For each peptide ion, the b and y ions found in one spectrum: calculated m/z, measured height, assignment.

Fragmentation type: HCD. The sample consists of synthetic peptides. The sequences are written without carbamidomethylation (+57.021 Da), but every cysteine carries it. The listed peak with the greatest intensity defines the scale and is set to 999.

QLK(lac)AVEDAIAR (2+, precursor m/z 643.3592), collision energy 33
175.119	147	y1
242.150	86	b2
246.156	54	y2
359.240	32	y3
430.277	270	y4
442.266	108	b3
513.303	20	b4
522.788	30	y9++
545.304	184	y5
579.330	10	y10++
612.372	14	b5
674.347	440	y6
773.415	538	y7
844.452	999	y8
1044.568	598	y9
1157.652	35	y10

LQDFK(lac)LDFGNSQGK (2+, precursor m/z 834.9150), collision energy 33
147.113	103	y1
204.134	218	y2
242.150	616	b2
332.193	162	y3
357.177	715	b3
369.182	37	y7++
419.225	329	y4
504.245	99	b4
533.268	179	y5
583.296	16	y10++
590.289	555	y6
669.322	38	b11++
704.361	114	b5
737.358	746	y7
817.445	27	b6
852.385	999	y8
932.472	19	b7
965.469	995	y9
1165.585	546	y10
1312.653	290	y11
1427.680	544	y12
1555.739	16	y13

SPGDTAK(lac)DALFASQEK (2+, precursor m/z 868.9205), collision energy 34
147.113	552	y1
185.092	575	b2
242.114	348	b3
276.155	384	y2
357.140	802	b4
404.214	257	y3
458.188	188	b5
491.246	969	y4
529.225	245	b6
562.283	878	y5
709.352	916	y6
729.341	115	b7
822.436	369	y7
825.404	312	y15++
844.368	202	b8
893.473	579	y8
915.405	261	b9
1008.500	974	y9
1028.490	211	b10
1175.558	105	b11
1208.616	999	y10
1279.653	563	y11
1380.701	463	y12
1495.728	102	y13
1552.749	374	y14

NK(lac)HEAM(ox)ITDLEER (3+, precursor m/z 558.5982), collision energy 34
175.119	855	y1
304.162	476	y2
315.166	155	b2
326.656	215	b5++
400.174	192	b6++
433.204	266	y3
452.225	164	b3
507.240	77	b8++
546.288	635	y4
581.268	149	b4
652.305	403	b5
661.315	999	y5
762.363	915	y6
799.340	477	b6
875.447	274	y7

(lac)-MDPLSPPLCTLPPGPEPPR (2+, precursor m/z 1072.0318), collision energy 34
175.119	136	y1
272.172	26	y2
369.224	246	y3
749.394	111	y7
846.447	999	y8
959.531	50	y9
1060.579	120	y10

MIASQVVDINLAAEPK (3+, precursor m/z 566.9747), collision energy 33
147.113	89	y1
187.108	16	y3++
244.166	999	y2
245.132	267	b2
258.145	11	y5++
314.687	14	y6++
316.169	98	b3
371.708	13	y7++
373.208	81	y3
428.250	33	y8++
444.245	324	y4
515.282	856	y5
535.298	13	y10++
584.832	14	y11++
628.366	405	y6
742.409	690	y7
855.493	167	y8
970.520	506	y9

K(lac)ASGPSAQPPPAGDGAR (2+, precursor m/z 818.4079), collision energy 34
175.119	37	y1
272.160	3	b2
303.178	14	y3
370.688	11	y8++
416.214	5	b4
418.204	5	y4
546.263	32	y6
600.299	38	b6
643.316	38	y7
740.369	999	y8

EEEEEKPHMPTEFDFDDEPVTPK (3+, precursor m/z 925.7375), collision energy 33
147.113	427	y1
244.166	999	y2
259.092	400	b2
345.213	308	y3
388.135	191	b3
541.334	551	y5
864.857	195	b14++
900.431	325	y8
1008.427	161	b8
1047.499	179	y9
1139.467	245	b9
1162.526	274	y10
1309.595	312	y11
1636.738	268	y14

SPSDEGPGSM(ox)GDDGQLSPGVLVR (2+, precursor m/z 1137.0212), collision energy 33
175.119	222	y1
185.092	123	b2
274.187	52	y2
387.151	130	b4
387.271	240	y3
516.194	79	b5
573.215	63	b6
640.414	999	y6
727.446	586	y7
814.321	47	b9
840.530	215	y8
850.917	145	y17++
879.428	115	y18++
968.589	82	y9
1025.610	476	y10
1140.637	200	y11
1255.664	92	y12
1312.686	355	y13

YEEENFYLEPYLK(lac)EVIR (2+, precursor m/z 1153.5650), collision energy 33
175.119	182	y1
288.203	28	y2
293.113	138	b2
387.271	61	y3
422.156	73	b3
516.314	40	y4
545.319	21	y8++
551.198	53	b4
665.241	25	b5
716.430	57	y5
812.310	55	b6
829.514	46	y6
975.373	17	b7
992.578	27	y7
1089.630	999	y8
1218.673	450	y9
1331.757	418	y10
1494.820	424	y11
1641.889	128	y12
1755.932	62	y13
1884.974	23	y14

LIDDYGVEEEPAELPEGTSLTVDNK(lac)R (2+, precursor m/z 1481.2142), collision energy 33
604.305	295	y4
1162.606	361	y10
1388.702	999	y12
1501.786	292	y13
1798.918	470	y16

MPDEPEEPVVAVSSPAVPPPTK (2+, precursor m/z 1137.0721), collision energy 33
147.113	22	y1
229.101	30	b2
248.160	42	y2
344.127	57	b3
345.213	112	y3
442.266	306	y4
473.170	144	b4
539.319	999	y5
570.223	17	b5
638.387	17	y6
699.265	43	b6
806.477	58	y8
828.308	107	b7
980.541	40	y10
1024.429	23	b9
1079.609	26	y11
1123.498	39	b10
1150.647	62	y12
1194.535	40	b11
1249.715	23	y13
1445.836	102	y15
1800.974	27	y18